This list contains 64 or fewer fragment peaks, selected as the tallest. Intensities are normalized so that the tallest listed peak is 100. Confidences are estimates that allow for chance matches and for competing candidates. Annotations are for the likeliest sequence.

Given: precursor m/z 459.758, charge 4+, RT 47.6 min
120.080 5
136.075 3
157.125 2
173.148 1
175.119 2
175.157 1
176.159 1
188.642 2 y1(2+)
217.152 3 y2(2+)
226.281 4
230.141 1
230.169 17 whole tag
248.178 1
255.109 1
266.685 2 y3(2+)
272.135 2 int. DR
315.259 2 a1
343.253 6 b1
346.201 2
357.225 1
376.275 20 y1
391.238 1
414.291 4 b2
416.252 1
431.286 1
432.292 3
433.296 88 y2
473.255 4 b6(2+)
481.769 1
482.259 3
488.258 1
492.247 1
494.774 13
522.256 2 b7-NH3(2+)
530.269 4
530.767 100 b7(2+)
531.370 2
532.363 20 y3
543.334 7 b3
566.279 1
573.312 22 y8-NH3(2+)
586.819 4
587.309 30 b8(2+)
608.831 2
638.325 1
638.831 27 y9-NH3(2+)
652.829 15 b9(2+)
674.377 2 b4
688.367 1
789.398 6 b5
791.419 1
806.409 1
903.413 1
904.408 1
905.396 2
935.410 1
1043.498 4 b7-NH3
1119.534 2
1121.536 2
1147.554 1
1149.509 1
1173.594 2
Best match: [+229.1629]-LAEMDRDLMVGK[+229.1629] - confident, 99%
Modifications: a TMT 6/10/11-plex tag on the N-terminus and a TMT 6/10/11-plex tag on K12; Chemical formula: C73[13C]8H140N18[15N]2O23S2; Theoretical neutral mass: 1835.0051 Da; Intensity explained: 82%; Cleavages seen: 11 of 11; Protein: Protein LZIC (LZIC, Q8WZA0); Location: 110-121; Protein's organism: Homo sapiens; Order not shown by the fragments: none

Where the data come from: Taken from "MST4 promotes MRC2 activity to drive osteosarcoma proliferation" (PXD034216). In terms of species, the sample is from Homo sapiens. Sample conditions: strain: SaOS-2; material: osteosarcoma cells; tmt mix: MST4 overexpression and empty vector control, three replicates each. Enzyme used for proteolysis: trypsin. Spectra were acquired by HCD fragmentation; the instrument was Orbitrap Fusion.